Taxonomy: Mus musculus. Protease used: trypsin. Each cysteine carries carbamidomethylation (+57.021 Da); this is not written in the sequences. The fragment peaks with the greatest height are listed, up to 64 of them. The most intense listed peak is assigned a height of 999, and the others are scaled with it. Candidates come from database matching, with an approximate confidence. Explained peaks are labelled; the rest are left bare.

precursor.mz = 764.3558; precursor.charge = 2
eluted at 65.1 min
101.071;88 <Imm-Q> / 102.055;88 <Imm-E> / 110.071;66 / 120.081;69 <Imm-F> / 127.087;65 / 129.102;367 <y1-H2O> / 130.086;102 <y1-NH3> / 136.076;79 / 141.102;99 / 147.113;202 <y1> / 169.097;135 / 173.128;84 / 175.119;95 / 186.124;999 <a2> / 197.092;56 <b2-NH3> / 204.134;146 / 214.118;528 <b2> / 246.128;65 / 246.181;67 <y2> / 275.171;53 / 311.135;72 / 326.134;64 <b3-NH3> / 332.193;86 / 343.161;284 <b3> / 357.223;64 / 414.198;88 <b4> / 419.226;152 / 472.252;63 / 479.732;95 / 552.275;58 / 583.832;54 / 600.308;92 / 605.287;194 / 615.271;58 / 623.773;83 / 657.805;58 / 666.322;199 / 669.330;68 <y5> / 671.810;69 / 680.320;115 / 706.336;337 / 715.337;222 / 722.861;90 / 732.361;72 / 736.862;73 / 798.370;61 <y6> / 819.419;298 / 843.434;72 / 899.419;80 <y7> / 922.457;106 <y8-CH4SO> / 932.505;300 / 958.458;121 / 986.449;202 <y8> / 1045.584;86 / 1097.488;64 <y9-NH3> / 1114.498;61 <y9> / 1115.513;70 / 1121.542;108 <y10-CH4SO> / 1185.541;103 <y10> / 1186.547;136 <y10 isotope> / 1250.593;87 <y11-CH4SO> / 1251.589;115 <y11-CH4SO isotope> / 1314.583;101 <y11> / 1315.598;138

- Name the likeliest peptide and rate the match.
  1. NVEAQSTEEM[Oxidation]FVK (0.99)

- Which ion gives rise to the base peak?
  That peak, m/z 186.124, is a2: the first 2 residues (NV), charge 1+, minus CO.

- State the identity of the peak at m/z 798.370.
  It is y6 at m/z 798.370: the last 6 residues (EEMFVK), charge 1+.